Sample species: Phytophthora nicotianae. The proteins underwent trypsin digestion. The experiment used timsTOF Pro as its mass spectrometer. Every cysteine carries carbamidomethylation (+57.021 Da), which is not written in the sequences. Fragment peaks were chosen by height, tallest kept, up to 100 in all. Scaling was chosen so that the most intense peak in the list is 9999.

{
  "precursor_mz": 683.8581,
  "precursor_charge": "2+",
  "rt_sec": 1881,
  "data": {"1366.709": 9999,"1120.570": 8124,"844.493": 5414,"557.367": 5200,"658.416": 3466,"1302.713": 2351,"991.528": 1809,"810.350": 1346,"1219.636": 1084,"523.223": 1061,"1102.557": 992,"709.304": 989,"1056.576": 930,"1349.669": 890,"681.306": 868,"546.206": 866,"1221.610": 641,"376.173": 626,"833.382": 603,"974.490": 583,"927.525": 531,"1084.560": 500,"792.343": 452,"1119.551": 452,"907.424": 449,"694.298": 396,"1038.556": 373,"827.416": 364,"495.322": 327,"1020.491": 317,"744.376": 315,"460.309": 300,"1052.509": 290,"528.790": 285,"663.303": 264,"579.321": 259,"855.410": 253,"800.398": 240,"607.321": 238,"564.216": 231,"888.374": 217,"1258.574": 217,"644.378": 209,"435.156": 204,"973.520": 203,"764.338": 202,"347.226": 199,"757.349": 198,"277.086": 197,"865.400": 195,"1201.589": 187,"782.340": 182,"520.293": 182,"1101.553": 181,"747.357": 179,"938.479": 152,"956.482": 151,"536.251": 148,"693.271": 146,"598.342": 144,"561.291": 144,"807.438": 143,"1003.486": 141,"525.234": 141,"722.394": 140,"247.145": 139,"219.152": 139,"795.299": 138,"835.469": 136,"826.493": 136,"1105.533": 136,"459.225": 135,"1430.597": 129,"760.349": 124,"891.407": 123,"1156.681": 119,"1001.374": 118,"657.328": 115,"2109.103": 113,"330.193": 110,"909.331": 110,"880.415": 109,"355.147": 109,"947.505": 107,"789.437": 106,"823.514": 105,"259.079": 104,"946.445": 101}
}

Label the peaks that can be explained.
{"a2": 219.152, "b2": 247.145, "internal EM[Oxidation]": 277.086, "y3": 347.226, "b4-CH4SO": 459.225, "y4": 460.309, "b4": 523.223, "y5": 557.367, "internal EM[Oxidation]WT": 564.216, "y6": 658.416, "a5": 681.306, "b5": 709.304, "b6-H2O": 792.343, "b6": 810.350, "y7-H2O": 826.493, "y7": 844.493, "y8-CH4SO": 927.525, "b8-CH4SO": 956.482, "y8-H2O": 973.520, "y8-NH3": 974.490, "y8": 991.528, "b8": 1020.491, "y9-CH4SO": 1056.576, "b9-H2O": 1101.553, "y9-H2O": 1102.557, "b9": 1119.551, "y9": 1120.570, "y10": 1219.636, "prec": 1366.709}

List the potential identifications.
1) FVEM[Oxidation]WTPLVTK | very high, 99%

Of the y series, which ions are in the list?
y3, y4, y5, y6, y7, y8, y9 and y10.

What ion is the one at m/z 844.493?
For m/z 844.493, the assignment is y7: the last 7 residues (WTPLVTK), charge 1+.